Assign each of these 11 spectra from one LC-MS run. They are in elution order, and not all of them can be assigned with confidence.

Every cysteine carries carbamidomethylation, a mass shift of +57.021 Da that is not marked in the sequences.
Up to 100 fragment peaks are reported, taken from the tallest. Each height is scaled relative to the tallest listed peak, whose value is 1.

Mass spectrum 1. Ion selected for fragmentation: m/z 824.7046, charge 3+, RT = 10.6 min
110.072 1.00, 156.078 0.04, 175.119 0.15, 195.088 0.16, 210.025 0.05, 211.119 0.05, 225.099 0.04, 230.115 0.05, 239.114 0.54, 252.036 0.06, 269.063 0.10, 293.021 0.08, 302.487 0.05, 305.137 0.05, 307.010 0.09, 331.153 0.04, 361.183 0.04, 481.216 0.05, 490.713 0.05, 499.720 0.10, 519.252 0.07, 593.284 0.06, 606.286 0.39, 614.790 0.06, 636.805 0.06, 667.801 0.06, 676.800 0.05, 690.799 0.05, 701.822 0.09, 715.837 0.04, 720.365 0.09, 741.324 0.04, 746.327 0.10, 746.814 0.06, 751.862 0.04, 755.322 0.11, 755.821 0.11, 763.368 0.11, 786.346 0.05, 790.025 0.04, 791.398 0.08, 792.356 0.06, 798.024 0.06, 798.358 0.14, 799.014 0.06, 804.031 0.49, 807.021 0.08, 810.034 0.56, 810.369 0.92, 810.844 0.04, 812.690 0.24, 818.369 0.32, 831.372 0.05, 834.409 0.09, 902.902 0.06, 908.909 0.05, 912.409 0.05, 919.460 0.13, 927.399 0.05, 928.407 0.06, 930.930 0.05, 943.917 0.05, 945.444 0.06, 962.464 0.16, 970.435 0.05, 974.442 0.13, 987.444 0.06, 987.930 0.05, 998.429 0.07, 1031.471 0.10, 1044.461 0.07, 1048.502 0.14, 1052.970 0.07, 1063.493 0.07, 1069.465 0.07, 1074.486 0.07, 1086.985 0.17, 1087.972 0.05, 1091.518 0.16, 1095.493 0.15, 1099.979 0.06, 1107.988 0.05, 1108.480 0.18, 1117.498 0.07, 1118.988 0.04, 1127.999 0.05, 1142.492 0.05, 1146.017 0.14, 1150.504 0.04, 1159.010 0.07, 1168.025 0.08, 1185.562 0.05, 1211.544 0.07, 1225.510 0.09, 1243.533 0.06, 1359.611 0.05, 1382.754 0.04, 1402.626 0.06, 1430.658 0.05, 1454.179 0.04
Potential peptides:
* HTQNSSSGQAASSHEQ(+0.98)ARSSAGER selected as M+1 | high
Observed mass: 2471.092 Da (M+1 peak)
Residues whose order the peaks leave open: H1-T2, S7-Q9, Q16-R18, S20-A21, G22-E23
What each peak is:
  110.072 immonium H
  175.119 y1
  211.119 a2
  225.099 int. SH
  230.115 int. TQ
  239.114 b2
  361.183 y3
  481.216 b4
  490.713 b10-H2O++
  499.720 b10++
  519.252 y5
  606.286 y6
  614.790 y11++
  690.799 b14++
  701.822 y13++
  746.814 b15-NH3++
  755.322 b15++
  755.821 b15++ M+1
  810.844 b16-H2O++
  818.369 prec-H2O+++
  908.909 y18++
  927.399 b9
  928.407 b9 M+1
  943.917 y19-NH3++
  945.444 y9-NH3
  962.464 y9
  970.435 a10
  987.444 y20-NH3++
  998.429 b10
  1044.461 y21-NH3++
  1052.970 y21++
  1069.465 b11
  1074.486 y10-NH3
  1091.518 y10
  1107.988 y22-H2O++
  1108.480 y22-NH3++
  1159.010 y23-NH3++
  1211.544 y11-NH3
  1225.510 b13-H2O
  1243.533 b13
  1402.626 y13

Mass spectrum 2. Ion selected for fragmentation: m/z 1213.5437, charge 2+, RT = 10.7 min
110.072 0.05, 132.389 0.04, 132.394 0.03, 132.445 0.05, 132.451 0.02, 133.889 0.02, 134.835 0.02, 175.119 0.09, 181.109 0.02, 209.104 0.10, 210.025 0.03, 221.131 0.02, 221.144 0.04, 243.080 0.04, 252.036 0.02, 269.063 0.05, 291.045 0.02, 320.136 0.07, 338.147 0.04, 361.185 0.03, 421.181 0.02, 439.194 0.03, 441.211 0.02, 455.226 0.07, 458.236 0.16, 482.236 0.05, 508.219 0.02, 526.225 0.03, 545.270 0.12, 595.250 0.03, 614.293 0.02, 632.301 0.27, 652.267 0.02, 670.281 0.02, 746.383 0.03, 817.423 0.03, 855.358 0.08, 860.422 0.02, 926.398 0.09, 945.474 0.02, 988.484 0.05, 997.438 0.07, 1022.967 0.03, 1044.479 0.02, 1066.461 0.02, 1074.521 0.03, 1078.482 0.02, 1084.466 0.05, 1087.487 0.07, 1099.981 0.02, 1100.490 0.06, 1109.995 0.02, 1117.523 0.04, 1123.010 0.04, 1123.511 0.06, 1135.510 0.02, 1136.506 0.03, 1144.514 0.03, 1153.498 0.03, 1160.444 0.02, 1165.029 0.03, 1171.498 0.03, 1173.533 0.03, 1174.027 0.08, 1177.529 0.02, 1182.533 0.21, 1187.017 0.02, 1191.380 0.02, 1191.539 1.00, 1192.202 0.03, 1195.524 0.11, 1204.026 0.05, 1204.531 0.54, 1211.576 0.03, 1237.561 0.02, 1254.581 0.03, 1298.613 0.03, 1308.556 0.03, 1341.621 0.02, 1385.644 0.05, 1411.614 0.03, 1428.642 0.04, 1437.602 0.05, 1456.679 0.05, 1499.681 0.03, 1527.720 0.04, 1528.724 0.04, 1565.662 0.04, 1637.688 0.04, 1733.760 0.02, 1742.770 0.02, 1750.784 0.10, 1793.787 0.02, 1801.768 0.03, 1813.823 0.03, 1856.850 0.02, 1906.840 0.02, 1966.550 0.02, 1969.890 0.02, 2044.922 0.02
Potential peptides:
* HAETSSGGQAASSHEQ(+0.98)ARSSPGER selected as M+1 | high
Observed mass: 2425.073 Da (M+1 peak)
Residues whose order the peaks leave open: S6-G7, G8-Q9, Q16-A17, G22-E23
What each peak is:
  110.072 immonium H
  175.119 y1
  181.109 a2
  209.104 b2
  320.136 b3-H2O
  338.147 b3
  361.185 y3
  421.181 b4-H2O
  439.194 b4
  441.211 y4-NH3
  458.236 y4
  508.219 b5-H2O
  526.225 b5
  545.270 y5
  595.250 b6-H2O
  614.293 y6-H2O
  632.301 y6
  652.267 b7-H2O
  670.281 b7
  855.358 b9
  926.398 b10
  988.484 y9
  997.438 b11
  1044.479 y21++
  1066.461 b12-H2O
  1084.466 b12
  1099.981 y22-H2O++
  1100.490 y10-NH3
  1117.523 y10
  1135.510 y23-H2O++
  1144.514 y23++
  1153.498 b13-H2O
  1171.498 b13
  1204.026 prec-H2O++
  1204.531 prec-NH3++
  1237.561 y11-NH3
  1254.581 y11
  1308.556 b14
  1341.621 y12
  1411.614 y13-NH3
  1428.642 y13
  1437.602 b15
  1499.681 y14
  1637.688 b17
  1793.787 b18

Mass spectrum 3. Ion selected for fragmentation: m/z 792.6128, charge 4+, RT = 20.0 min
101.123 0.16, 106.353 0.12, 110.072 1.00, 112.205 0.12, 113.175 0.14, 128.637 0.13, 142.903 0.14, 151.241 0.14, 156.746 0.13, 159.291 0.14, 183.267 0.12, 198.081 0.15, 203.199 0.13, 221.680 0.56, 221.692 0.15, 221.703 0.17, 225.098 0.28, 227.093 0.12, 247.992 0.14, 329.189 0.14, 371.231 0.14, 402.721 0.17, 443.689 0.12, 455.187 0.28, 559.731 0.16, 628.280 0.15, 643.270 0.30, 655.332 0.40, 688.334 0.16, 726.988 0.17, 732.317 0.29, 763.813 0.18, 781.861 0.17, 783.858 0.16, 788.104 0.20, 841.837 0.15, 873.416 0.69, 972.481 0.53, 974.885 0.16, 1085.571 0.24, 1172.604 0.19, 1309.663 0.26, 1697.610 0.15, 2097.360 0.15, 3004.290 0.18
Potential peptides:
* HSGSHHHEASSWADSSRHSLVGQGQSSGPR selected as M+2 | high
Observed mass: 3166.422 Da (M+2 peak)
Residues whose order the peaks leave open: H1-S2, G3-H6, H7-E8, A9-D14, S15-R17, G22-Q23, G24-S27, G28-R30
What each peak is:
  110.072 immonium H
  225.098 b2
  329.189 y3
  455.187 b8++
  643.270 b6
  655.332 y13++
  688.334 y7
  763.813 b14++
  841.837 b16-H2O++
  873.416 y9
  972.481 y10
  1085.571 y11
  1172.604 y12
  1309.663 y13

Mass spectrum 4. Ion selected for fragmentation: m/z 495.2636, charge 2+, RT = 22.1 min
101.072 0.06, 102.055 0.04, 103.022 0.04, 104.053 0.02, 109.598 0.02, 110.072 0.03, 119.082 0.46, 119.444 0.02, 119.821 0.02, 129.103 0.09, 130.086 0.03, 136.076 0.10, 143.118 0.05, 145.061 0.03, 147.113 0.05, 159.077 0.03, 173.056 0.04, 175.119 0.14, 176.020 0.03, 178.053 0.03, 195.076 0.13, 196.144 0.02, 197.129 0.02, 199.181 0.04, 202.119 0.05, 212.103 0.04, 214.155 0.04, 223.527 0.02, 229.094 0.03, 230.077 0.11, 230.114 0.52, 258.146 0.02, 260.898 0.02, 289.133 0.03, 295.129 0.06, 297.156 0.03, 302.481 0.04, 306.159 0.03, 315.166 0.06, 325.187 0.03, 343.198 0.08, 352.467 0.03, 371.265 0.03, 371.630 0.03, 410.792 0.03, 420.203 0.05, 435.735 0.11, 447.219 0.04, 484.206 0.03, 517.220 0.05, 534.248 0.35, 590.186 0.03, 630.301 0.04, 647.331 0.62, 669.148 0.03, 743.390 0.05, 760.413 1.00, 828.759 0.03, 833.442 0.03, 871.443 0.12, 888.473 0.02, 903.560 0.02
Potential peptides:
* TQLLNNMR | very high
Observed mass: 988.513 Da
Peptide ends: one end was not made by the enzyme
Residues whose order the peaks leave open: none
What each peak is:
  101.072 immonium Q
  104.053 immonium M
  175.119 y1
  202.119 a2
  212.103 b2-H2O
  229.094 int. NN
  230.114 b2
  289.133 y2-NH3
  306.159 y2
  325.187 b3-H2O
  343.198 b3
  420.203 y3
  517.220 y4-NH3
  534.248 y4
  630.301 y5-NH3
  647.331 y5
  743.390 y6-NH3
  760.413 y6
  871.443 y7-NH3
  888.473 y7

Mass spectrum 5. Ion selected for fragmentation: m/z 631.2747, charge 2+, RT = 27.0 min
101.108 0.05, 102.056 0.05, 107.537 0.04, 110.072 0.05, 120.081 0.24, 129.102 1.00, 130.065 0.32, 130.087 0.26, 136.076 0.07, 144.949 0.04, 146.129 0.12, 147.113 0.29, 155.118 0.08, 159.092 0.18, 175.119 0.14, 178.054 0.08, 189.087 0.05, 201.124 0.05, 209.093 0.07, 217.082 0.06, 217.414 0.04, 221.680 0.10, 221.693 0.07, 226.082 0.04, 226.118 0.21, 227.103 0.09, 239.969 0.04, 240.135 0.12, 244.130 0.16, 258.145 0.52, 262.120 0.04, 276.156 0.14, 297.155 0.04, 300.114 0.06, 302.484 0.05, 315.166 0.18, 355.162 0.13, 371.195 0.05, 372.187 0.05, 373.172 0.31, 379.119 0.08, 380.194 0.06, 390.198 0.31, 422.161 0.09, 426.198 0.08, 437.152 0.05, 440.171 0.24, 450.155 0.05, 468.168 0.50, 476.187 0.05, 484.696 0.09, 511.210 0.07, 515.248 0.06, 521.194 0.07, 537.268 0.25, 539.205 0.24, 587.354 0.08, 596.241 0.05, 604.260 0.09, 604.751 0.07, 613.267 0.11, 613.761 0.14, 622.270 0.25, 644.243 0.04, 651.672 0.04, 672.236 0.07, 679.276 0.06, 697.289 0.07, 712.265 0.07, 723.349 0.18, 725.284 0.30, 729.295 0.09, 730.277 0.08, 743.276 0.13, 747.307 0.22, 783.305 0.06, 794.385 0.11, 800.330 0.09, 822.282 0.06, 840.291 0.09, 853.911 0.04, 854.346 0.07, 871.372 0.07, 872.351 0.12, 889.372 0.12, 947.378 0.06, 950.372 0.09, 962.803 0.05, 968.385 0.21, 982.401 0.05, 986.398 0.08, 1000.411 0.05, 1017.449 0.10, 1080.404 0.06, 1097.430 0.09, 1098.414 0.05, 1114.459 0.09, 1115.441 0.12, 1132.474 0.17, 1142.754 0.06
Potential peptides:
* KDAEAWFNEK + an aluminium ion in place of three protons (+23.958 Da) (site open) | high
Observed mass: 1260.535 Da
What each peak is:
  101.108 a1
  102.056 immonium E
  120.081 immonium F
  129.102 y1-H2O
  130.087 y1-NH3
  147.113 y1
  159.092 immonium W
  226.118 b2-H2O
  227.103 b2-NH3
  244.130 b2
  258.145 y2-H2O
  262.120 int. FN
  276.156 y2
  297.155 b3-H2O
  315.166 b3
  372.187 y3-H2O
  373.172 y3-NH3
  390.198 y3
  440.171 a4
  450.155 b4-H2O
  468.168 b4
  484.696 b8-H2O++
  511.210 a5
  521.194 b5-H2O
  537.268 y4
  539.205 b5
  622.270 prec-H2O++
  697.289 a6
  723.349 y5
  725.284 b6
  794.385 y6
  854.346 b7-H2O
  872.351 b7
  947.378 y7
  968.385 b8-H2O
  986.398 b8
  1000.411 y8-H2O
  1097.430 b9-H2O
  1098.414 b9-NH3
  1115.441 b9

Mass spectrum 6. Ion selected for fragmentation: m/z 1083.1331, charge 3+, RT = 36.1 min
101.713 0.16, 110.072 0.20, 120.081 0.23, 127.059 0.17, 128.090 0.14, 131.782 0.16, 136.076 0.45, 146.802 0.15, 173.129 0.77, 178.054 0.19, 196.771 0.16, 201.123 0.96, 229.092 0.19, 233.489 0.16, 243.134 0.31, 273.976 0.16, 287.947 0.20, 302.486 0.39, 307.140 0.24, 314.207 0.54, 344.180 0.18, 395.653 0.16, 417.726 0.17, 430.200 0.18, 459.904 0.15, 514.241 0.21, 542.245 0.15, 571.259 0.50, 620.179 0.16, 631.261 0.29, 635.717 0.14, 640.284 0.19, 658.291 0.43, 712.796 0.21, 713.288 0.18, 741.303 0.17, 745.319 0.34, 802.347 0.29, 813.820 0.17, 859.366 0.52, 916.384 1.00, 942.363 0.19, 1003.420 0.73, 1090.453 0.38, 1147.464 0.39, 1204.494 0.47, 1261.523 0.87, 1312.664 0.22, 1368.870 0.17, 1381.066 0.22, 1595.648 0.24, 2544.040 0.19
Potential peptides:
* TVYFAEEVQCEGNSFHKSCFLCM(+15.99)VCK selected as M+1 | low
* TVYFAEEVQ(+0.98)CEGNSFHKSCFLCM(+15.99)VCK | very low
Observed mass: 3246.377 Da (M+1 peak)
What each peak is for the leading candidate:
  110.072 immonium H
  120.081 immonium F
  136.076 immonium Y
  173.129 a2
  201.123 b2
  307.140 y2
  713.288 y5
  1090.453 y17++

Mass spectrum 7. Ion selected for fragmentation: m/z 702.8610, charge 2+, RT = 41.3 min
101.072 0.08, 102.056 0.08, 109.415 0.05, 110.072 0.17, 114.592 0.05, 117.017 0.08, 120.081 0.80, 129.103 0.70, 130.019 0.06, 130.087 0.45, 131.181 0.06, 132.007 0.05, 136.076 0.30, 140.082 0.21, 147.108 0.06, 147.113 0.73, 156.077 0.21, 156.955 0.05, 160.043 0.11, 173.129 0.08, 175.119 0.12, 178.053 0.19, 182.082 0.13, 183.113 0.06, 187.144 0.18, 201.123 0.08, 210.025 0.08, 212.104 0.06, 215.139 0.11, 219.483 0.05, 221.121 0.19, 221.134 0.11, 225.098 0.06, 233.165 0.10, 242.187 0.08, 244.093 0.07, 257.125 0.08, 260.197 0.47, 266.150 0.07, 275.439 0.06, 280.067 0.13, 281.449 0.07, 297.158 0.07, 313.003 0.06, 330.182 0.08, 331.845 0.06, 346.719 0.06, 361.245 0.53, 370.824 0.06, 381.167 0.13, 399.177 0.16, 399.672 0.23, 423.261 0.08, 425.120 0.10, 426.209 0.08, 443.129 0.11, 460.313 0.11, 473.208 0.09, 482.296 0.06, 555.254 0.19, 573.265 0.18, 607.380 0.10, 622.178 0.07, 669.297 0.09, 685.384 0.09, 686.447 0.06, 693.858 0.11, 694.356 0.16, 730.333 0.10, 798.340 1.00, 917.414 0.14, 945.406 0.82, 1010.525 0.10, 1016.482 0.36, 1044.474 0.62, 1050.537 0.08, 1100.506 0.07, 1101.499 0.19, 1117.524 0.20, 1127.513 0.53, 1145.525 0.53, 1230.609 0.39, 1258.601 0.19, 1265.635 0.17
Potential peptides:
* RTN(-17.03)AENEFVTIK | moderate
Observed mass: 1403.707 Da
What each peak is:
  102.056 immonium E
  120.081 immonium F
  129.103 y1-H2O
  130.087 y1-NH3
  147.113 y1
  173.129 int. VT-CO
  183.113 int. VT-H2O
  187.144 int. TI-CO
  201.123 int. VT
  215.139 int. TI
  242.187 y2-H2O
  244.093 int. EN
  260.197 y2
  361.245 y3
  399.672 b7++
  426.209 b4
  460.313 y4
  473.208 b8++
  555.254 b5
  573.265 b10++
  607.380 y5
  669.297 b6
  693.858 prec-H2O++
  694.356 prec-H2O++ M+1
  798.340 b7
  917.414 a8
  945.406 b8
  1016.482 a9
  1044.474 b9
  1050.537 y9
  1117.524 a10
  1127.513 b10-H2O
  1145.525 b10
  1230.609 y11-H2O
  1258.601 b11

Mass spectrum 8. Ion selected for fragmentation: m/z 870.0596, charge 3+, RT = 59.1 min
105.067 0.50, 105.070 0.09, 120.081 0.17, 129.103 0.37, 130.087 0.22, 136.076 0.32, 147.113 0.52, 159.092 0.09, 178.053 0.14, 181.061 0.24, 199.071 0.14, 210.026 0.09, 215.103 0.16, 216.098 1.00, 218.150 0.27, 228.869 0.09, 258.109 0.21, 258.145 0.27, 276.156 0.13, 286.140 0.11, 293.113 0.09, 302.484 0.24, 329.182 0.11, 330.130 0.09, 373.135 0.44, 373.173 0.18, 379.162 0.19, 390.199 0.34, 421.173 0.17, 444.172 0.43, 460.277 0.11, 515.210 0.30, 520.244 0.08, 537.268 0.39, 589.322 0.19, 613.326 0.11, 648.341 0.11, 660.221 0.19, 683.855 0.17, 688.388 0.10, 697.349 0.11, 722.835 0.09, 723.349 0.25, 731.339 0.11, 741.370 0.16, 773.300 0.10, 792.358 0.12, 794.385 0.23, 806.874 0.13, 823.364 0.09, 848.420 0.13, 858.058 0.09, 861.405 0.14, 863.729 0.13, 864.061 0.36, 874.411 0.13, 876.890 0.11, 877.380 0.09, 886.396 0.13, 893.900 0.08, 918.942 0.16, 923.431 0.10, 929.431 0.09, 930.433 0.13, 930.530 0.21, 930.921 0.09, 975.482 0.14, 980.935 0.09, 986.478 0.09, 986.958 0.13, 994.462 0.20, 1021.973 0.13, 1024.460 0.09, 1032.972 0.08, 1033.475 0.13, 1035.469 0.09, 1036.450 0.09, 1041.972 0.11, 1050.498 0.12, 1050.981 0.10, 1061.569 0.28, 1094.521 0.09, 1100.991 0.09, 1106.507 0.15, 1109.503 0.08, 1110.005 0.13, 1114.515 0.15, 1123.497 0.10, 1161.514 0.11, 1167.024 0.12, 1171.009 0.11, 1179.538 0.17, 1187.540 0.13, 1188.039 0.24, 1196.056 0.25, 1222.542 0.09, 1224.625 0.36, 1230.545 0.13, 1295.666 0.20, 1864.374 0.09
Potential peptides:
* SQYEQLAEQNRKDAEAWFNEK + an aluminium ion in place of three protons (+23.958 Da) (site open) | high
Observed mass: 2607.157 Da
What each peak is:
  120.081 immonium F
  129.103 y1-H2O
  130.087 y1-NH3
  136.076 immonium Y
  147.113 y1
  159.092 immonium W
  199.071 b2-NH3
  216.098 b2
  258.109 int. EQ
  258.145 y2-H2O
  276.156 y2
  293.113 int. YE
  373.173 y3-NH3
  379.162 b3
  390.199 y3
  421.173 int. QYE
  520.244 y4-NH3
  537.268 y4
  697.349 y11++
  723.349 y5
  731.339 b6-H2O
  794.385 y6
  864.061 prec-H2O+++
  886.396 y14-NH3++
  923.431 y7
  930.433 y15++
  986.958 y16++
  994.462 y8
  1036.450 b17++
  1041.972 y17-H2O++
  1050.981 y17++
  1100.991 b18-H2O++
  1106.507 y18-H2O++
  1109.503 y9
  1110.005 b18++
  1167.024 b19++
  1188.039 y19-H2O++
  1222.542 b20-H2O++

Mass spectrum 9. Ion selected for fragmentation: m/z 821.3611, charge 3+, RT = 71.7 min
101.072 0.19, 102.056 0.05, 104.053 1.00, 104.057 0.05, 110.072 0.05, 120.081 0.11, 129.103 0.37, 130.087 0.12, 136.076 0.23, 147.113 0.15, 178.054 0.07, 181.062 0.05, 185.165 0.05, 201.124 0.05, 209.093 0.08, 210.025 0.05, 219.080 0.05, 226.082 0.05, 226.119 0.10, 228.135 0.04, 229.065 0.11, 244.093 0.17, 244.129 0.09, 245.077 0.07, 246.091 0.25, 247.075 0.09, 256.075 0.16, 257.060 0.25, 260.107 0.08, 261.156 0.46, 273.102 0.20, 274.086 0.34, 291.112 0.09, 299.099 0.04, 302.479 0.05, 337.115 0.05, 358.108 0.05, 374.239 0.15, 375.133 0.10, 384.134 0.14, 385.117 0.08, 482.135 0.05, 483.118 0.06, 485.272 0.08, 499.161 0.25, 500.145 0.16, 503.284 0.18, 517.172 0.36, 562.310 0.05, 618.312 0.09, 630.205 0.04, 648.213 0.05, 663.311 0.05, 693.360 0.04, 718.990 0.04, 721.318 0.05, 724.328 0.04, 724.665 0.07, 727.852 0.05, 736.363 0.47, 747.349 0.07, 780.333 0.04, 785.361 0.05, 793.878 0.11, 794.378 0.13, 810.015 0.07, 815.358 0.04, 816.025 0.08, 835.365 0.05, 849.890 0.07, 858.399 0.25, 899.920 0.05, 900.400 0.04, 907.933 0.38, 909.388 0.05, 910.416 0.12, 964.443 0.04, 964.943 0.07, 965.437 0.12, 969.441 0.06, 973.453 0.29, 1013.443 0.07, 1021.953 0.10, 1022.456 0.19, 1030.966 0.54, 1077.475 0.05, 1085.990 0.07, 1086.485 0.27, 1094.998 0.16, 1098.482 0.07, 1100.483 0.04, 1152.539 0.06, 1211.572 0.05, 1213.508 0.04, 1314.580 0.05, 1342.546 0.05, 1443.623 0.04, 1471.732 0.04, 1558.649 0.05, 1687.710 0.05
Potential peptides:
* (+27.99)-NMQDMVEDYRNKYEDEINK | low
Observed mass: 2461.061 Da
What each peak is:
  101.072 immonium Q
  102.056 immonium E
  104.053 immonium M
  129.103 y1-H2O
  130.087 y1-NH3
  136.076 immonium Y
  147.113 y1
  219.080 int. DM-CO
  228.135 int. IN
  244.093 int. QD
  244.129 y2-NH3
  245.077 int. ED
  246.091 a2
  247.075 int. DM
  256.075 b2-H2O
  257.060 b2-NH3
  260.107 int. MQ
  261.156 y2
  274.086 b2
  374.239 y3
  375.133 int. MQD
  384.134 b3-H2O
  385.117 b3-NH3
  485.272 y4-H2O
  499.161 b4-H2O
  500.145 b4-NH3
  503.284 y4
  517.172 b4
  562.310 int. YRNK
  618.312 y5
  630.205 b5-H2O
  648.213 b5
  727.852 y11-NH3++
  736.363 y11++
  747.349 y6
  785.361 y12-NH3++
  793.878 y12++
  794.378 y12++ M+1
  815.358 prec-H2O+++
  849.890 y13-NH3++
  858.399 y13++
  907.933 y14++
  910.416 y7
  964.443 y15-H2O++
  964.943 y15-NH3++
  965.437 y15-NH3++ M+1
  973.453 y15++
  1021.953 y16-H2O++
  1022.456 y16-NH3++
  1030.966 y16++
  1085.990 y17-H2O++
  1086.485 y17-NH3++
  1094.998 y17++
  1471.732 y11

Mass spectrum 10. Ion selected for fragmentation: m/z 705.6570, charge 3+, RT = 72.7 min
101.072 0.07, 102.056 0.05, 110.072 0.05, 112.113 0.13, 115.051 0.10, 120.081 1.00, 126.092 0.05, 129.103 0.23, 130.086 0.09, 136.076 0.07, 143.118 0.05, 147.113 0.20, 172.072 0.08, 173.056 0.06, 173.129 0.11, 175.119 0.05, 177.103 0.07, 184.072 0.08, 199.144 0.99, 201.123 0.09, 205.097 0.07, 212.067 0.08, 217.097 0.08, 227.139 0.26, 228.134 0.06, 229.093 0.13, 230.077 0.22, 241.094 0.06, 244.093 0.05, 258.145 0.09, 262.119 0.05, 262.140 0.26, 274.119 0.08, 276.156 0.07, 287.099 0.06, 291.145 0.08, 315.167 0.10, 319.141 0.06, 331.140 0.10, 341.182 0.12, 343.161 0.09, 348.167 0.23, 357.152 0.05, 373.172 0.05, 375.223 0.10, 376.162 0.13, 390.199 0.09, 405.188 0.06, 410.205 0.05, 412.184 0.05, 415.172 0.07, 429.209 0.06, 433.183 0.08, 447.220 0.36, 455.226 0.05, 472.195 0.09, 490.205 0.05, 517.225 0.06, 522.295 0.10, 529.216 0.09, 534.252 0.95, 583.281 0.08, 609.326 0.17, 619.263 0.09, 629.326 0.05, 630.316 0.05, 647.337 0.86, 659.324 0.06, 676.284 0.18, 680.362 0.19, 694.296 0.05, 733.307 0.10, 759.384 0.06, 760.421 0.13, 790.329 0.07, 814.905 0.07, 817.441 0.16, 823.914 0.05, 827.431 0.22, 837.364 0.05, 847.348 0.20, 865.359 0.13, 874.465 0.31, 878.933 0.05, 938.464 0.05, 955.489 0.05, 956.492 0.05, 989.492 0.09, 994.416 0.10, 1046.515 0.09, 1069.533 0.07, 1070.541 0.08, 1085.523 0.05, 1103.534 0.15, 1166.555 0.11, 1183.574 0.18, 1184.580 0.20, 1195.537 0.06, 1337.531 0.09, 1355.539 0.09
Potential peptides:
* GGGGGGGGGGGGGRGGGGFHSGGNRGR selected as M+2 | low
Observed mass: 2113.949 Da (M+2 peak)
What each peak is:
  110.072 immonium H
  115.051 b2
  120.081 immonium F
  172.072 b3
  175.119 y1
  229.093 b4
  994.416 b16-H2O

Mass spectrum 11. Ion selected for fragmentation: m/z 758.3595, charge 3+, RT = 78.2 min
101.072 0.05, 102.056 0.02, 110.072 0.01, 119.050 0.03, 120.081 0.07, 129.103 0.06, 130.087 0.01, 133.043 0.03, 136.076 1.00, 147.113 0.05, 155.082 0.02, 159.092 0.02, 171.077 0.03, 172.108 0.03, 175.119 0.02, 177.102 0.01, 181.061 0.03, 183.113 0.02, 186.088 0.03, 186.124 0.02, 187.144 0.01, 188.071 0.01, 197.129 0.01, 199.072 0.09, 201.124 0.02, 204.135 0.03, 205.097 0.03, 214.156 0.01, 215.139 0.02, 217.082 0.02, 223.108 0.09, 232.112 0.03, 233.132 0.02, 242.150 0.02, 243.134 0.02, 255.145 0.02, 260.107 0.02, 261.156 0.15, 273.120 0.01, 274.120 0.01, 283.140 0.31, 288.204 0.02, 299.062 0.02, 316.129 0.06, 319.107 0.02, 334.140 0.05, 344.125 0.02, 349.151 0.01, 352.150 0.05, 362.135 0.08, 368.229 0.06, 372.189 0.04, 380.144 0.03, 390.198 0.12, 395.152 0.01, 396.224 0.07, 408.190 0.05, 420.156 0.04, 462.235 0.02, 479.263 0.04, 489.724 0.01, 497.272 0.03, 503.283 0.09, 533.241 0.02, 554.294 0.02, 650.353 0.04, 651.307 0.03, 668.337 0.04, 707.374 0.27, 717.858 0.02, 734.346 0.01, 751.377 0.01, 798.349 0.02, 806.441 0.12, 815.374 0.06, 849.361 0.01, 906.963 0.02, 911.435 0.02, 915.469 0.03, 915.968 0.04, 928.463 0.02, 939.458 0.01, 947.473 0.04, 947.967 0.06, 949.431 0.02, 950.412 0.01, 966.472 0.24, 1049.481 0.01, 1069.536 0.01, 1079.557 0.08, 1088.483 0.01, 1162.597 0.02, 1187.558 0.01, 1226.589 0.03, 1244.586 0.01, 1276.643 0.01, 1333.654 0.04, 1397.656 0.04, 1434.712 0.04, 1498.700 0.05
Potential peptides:
* (+42.01)-SSYPGQITGNM(+15.99)ICVGFLEGGK | high
Observed mass: 2272.057 Da
Residues whose order the peaks leave open: S1-S2, P4-I7, G9-N10
What each peak is:
  101.072 immonium Q
  102.056 a1
  120.081 immonium F
  129.103 y1-H2O
  130.087 y1-NH3
  133.043 immonium C(cam)
  136.076 immonium Y
  147.113 y1
  155.082 int. PG
  177.102 int. GF-CO
  186.088 int. GQ
  186.124 y2-H2O
  187.144 int. IT-CO
  197.129 int. IT-H2O
  199.072 b2-H2O
  204.135 y2
  205.097 int. GF
  214.156 int. QI-CO
  215.139 int. IT
  217.082 b2
  232.112 int. CV-CO
  242.150 int. QI
  243.134 int. LE
  260.107 int. CV
  261.156 y3
  273.120 int. TGN
  274.120 int. IC
  283.140 int. PGQ
  319.107 int. GNM(+15.99)
  352.150 a3
  362.135 b3-H2O
  372.189 y4-H2O
  380.144 b3
  390.198 y4
  396.224 int. PGQI
  420.156 int. TGNM(+15.99)
  497.272 int. PGQIT
  503.283 y5
  554.294 int. PGQITG
  650.353 y6
  707.374 y7
  806.441 y8
  915.469 y18-CH4SO++
  915.968 y18-CH4SO++ M+1
  947.473 y18++
  947.967 y18++ M+1
  966.472 y9
  1079.557 y10
  1162.597 y11-CH4SO
  1226.589 y11
  1276.643 y12-CH4SO
  1333.654 y13-CH4SO
  1397.656 y13
  1434.712 y14-CH4SO
  1498.700 y14

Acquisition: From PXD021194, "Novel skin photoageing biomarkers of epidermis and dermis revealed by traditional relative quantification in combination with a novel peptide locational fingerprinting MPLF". Sample from Homo sapiens. Sample conditions: material: skin epidermis. Enzyme used for proteolysis: trypsin. Instrument: Q Exactive, HCD.